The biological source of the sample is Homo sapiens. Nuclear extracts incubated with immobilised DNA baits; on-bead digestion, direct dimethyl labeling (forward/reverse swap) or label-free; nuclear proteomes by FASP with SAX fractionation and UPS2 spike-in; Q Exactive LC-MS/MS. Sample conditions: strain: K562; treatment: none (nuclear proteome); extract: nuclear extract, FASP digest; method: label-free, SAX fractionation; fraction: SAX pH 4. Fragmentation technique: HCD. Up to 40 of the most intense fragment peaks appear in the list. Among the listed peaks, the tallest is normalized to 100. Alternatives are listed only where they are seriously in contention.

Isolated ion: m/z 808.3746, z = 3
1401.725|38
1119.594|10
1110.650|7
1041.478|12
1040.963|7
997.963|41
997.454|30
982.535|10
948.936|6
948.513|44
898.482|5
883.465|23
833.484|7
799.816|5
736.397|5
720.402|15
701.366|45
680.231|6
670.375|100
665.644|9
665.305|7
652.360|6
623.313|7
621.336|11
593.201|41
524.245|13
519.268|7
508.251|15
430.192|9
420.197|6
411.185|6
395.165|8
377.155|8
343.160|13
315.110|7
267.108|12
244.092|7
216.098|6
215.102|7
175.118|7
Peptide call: VDQSPGC[+57.0215]YDPGQHVFLVYGER - firm
Modified residues: carbamidomethylation on C7
Formula: C107H155N29O34S
Share of listed intensity explained: 52%
Bonds covered: 12 of 20
Protein match: Midasin (MDN1, Q9NU22)
Protein positions: 1960-1980
Labelled peaks: y1 at 175.118, y4 at 524.245, y5 at 623.313, y6 at 736.397, y7 at 883.465, y8 at 982.535, y9 at 1119.594, y12 at 1401.725, y12(2+) at 701.366, y16(2+) at 948.936, y17(2+) at 997.454, b2 at 215.102, b3 at 343.160, b4 at 430.192, internal PGC[+57.0215] at 315.110, internal PGQH at 420.197, internal PGQHV at 519.268, internal PGC[+57.0215]YD at 593.201, y17(2+) iso1 at 997.963